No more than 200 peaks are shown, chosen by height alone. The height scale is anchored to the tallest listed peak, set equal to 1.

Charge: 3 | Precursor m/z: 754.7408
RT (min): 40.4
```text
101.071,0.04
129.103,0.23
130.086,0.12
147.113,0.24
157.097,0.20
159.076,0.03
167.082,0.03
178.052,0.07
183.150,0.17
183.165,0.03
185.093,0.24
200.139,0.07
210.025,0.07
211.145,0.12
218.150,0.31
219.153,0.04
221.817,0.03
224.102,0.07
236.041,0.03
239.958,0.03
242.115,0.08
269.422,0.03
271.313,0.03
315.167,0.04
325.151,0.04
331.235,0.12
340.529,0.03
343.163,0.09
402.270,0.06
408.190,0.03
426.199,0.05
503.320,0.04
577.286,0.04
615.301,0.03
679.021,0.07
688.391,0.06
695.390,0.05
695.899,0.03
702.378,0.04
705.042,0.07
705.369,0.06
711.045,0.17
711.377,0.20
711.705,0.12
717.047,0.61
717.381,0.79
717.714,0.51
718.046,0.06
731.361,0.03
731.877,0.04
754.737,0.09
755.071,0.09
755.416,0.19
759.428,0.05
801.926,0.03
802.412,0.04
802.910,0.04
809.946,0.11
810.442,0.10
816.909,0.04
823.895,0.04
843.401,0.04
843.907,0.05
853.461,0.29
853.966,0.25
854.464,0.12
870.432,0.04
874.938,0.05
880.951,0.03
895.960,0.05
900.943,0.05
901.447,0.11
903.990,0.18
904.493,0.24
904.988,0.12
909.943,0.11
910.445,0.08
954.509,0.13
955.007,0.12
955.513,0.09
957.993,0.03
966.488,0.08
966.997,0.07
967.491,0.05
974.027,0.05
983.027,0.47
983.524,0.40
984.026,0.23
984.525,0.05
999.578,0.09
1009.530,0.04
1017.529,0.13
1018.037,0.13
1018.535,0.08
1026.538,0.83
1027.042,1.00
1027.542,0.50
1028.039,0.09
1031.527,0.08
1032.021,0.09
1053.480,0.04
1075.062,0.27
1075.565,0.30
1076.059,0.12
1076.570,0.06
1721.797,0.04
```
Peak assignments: 101.071 [imm(Q)]; 129.103 [y1-H2O]; 130.086 [y1-NH3]; 147.113 [y1]; 157.097 [int PS-CO]; 159.076 [int GT]; 167.082 [int PS-H2O]; 183.150 [a2]; 185.093 [int PS]; 200.139 [y2-H2O]; 211.145 [b2]; 218.150 [y2]; 219.153 [y2 13C]; 224.102 [int PSG-H2O]; 242.115 [int PSG]; 331.235 [y3]; 343.163 [int PSGT]; 402.270 [y4]; 503.320 [y5]; 688.391 [y7]; 695.390 [y13^2+]; 717.047 [y21^3+]; 717.381 [y21^3+ 13C]; 717.714 [y21^3+ 13C2]; 718.046 [y21^3+ 13C3]; 731.361 [b14^2+]; 754.737 [precursor^3+]; 755.071 [precursor^3+ 13C]; 759.428 [y14^2+]; 809.946 [y15^2+]; 810.442 [y15^2+ 13C]; 853.461 [y16^2+]; 853.966 [y16^2+ 13C]; 854.464 [y16^2+ 13C2]; 903.990 [y17^2+]; 904.493 [y17^2+ 13C]; 904.988 [y17^2+ 13C2]; 954.509 [y18^2+]; 955.007 [y18^2+ 13C]; 955.513 [y18^2+ 13C2]; 957.993 [b19-NH3^2+]; 966.488 [b19^2+]; 966.997 [b19^2+ 13C]; 967.491 [b19^2+ 13C2]; 974.027 [y19-H2O^2+]; 983.027 [y19^2+]; 983.524 [y19^2+ 13C]; 984.026 [y19^2+ 13C2]; 984.525 [y19^2+ 13C3]; 999.578 [y10]; 1017.529 [y20-H2O^2+]; 1018.037 [y20-H2O^2+ 13C]; 1018.535 [y20-H2O^2+ 13C2]; 1026.538 [y20^2+]; 1027.042 [y20^2+ 13C]; 1027.542 [y20^2+ 13C2]; 1028.039 [y20^2+ 13C3]; 1075.062 [y21^2+]; 1075.565 [y21^2+ 13C]; 1076.059 [y21^2+ 13C2]; 1076.570 [y21^2+ 13C3]
Top hit: IPSGTTSTQSFRPTIGQTAIAK - 99%
Chemical formula: C98H164N28O33; Calculated monoisotopic mass: 2261.2016 Da; Bonds covered: 17 of 21; Neutral mass: 2261.201 Da; Residues the ladder does not order: S10-R12, P13-T14, G16-Q17

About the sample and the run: Digestion protease: trypsin. Instrument = Q Exactive; fragmentation = HCD.